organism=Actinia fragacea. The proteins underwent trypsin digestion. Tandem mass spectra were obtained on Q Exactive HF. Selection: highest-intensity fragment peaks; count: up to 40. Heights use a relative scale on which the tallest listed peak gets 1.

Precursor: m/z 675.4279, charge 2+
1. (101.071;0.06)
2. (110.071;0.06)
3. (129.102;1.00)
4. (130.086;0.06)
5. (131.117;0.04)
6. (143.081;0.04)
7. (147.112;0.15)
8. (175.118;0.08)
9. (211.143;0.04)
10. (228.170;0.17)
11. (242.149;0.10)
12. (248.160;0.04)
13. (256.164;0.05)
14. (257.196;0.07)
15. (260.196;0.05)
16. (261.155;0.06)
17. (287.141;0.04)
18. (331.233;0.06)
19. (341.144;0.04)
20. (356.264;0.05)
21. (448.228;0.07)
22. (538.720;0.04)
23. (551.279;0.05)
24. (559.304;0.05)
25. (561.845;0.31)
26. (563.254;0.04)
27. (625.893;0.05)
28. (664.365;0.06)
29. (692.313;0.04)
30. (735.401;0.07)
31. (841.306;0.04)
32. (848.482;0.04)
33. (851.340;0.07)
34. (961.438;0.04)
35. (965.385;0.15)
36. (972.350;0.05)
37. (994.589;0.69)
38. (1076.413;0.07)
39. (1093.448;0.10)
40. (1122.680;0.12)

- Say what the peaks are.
  y1-H2O 129.102
y1-NH3 130.086
y1 147.112
b2-NH3 211.143
b2 228.170
y2 260.196
y3 331.233
int PEN 341.144
b3 356.264
int PENPL 551.279
y10++ 561.845
y11++ 625.893
int PENPLI 664.365
y9 994.589
y10 1122.680

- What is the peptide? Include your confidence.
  {"VKKPENPLIAIK": 0.99}

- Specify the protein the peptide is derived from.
  RNA-binding protein 25-like isoform X1 (LOC116309075, A0A6P8J6Q8, Actinia tenebrosa), residues 354 to 365.

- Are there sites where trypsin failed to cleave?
  The missed-cleavage count is 1, with no cut after K2.